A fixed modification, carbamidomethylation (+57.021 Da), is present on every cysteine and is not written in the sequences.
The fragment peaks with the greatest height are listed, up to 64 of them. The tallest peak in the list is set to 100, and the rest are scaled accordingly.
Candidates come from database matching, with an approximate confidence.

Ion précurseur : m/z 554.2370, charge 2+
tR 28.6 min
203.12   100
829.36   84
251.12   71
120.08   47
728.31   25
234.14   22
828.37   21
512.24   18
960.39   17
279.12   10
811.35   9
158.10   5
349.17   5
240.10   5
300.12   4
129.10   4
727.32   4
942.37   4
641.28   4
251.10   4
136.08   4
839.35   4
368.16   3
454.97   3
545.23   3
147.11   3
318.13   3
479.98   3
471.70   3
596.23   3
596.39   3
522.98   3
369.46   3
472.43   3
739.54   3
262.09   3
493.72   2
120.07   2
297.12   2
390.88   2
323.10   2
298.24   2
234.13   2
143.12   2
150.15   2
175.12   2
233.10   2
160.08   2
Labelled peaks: y1 +K 147.11, y2 +S 234.14, y3 +N(deam) 349.17, y4 +Y 512.24, y5 +E 641.28, y6 +S 728.31, y7 +T 829.36, y8 +M 960.39, b2 +FM 279.12, y1-H2O 129.10, y7-H2O 811.35, y8-H2O++ 471.70, a2 251.12, precursor-H2O++ 545.23, int(MT) 233.10, Imm-F 120.08, Imm-Y 136.08
Call: FMTSEYN(deam)SK (very strong)
PTMs: deamidation on N7 | Chemical formula: C48H70N10O18S | Share of listed intensity explained: 61% | From protein: Stabilizer of axonemal microtubules 4 (SAXO4, Q7Z5V6) | Taxon: Homo sapiens | Measured neutral mass: 1106.459 Da | Residues whose order the peaks leave open: none

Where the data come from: Organism: Homo sapiens. The digesting enzyme was trypsin. Fragmentation was carried out by HCD.